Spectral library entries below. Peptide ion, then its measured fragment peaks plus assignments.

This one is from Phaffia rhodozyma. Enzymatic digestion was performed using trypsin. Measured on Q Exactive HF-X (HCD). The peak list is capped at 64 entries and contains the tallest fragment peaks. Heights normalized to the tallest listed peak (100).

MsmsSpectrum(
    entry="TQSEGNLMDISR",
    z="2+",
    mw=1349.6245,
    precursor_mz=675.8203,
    ions=[(110.072, 11), (119.082, 56), (119.376, 5), (120.081, 14), (129.102, 14), (136.076, 12), (141.066, 6), (141.102, 16), (145.097, 6), (147.113, 9), (159.092, 6), (160.063, 5), (175.119, 34, "y1"), (178.336, 6), (186.087, 11), (195.076, 23), (199.108, 11), (202.118, 8, "a2"), (210.025, 6), (212.103, 10, "b2-H2O"), (213.087, 7, "b2-NH3"), (216.098, 9, "int QS"), (217.082, 7, "int SE"), (217.175, 10), (219.149, 10), (227.103, 16), (230.114, 73, "b2"), (262.150, 16, "y2"), (272.175, 9), (290.145, 8), (300.171, 7), (317.145, 8, "b3"), (343.197, 6), (354.176, 8), (355.160, 14), (359.240, 6), (375.235, 20, "y3"), (490.263, 26, "y4"), (590.297, 35), (616.289, 6, "y11-H2O 2+"), (621.303, 20, "y5"), (632.398, 6), (654.263, 6), (657.333, 6), (706.356, 6), (712.744, 6), (714.333, 5), (726.366, 14), (734.384, 11, "y6"), (825.433, 9), (848.431, 11, "y7"), (901.899, 6), (902.649, 6), (904.492, 8), (905.450, 35, "y8"), (936.452, 11), (953.491, 11), (1034.496, 19, "y9"), (1051.478, 13), (1082.534, 10), (1121.525, 100, "y10"), (1177.692, 5), (1178.326, 7), (1179.584, 8)]
)
Assignment confidence: 99%

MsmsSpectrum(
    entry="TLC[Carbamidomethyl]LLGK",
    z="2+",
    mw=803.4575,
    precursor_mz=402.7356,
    ions=[(110.071, 34), (120.081, 20), (128.107, 3), (129.018, 6), (129.102, 13, "y1-H2O"), (130.086, 5, "y1-NH3"), (133.043, 10, "Imm-C(cam)"), (133.086, 6), (136.076, 6), (143.118, 10), (147.113, 8, "y1"), (156.077, 44), (157.013, 9), (159.092, 4), (166.061, 7), (169.133, 7), (173.128, 3), (185.081, 14), (185.165, 7), (186.124, 4, "y2-H2O"), (187.144, 100, "a2"), (198.123, 3), (202.107, 19), (204.134, 23, "y2"), (215.139, 12, "b2"), (223.155, 4), (225.043, 5), (226.118, 26), (234.123, 6), (237.135, 4), (239.095, 6), (240.632, 10), (246.127, 14), (251.150, 23), (255.145, 21), (257.139, 6), (257.660, 8), (274.122, 25), (285.134, 10), (290.665, 3), (295.102, 6), (299.178, 4), (317.218, 22, "y3"), (325.187, 16), (341.189, 3), (350.218, 15), (365.193, 4), (366.177, 6), (385.219, 5), (386.203, 9), (387.206, 15, "int LC[Carbamidomethyl]L"), (398.218, 7), (404.942, 4), (415.244, 4), (420.992, 7), (430.302, 8, "y4"), (480.256, 23), (497.287, 5), (514.312, 3), (526.278, 3), (573.306, 4, "y5-NH3"), (590.333, 54, "y5"), (625.345, 4), (703.416, 6, "y6")]
)
Assignment confidence: 99%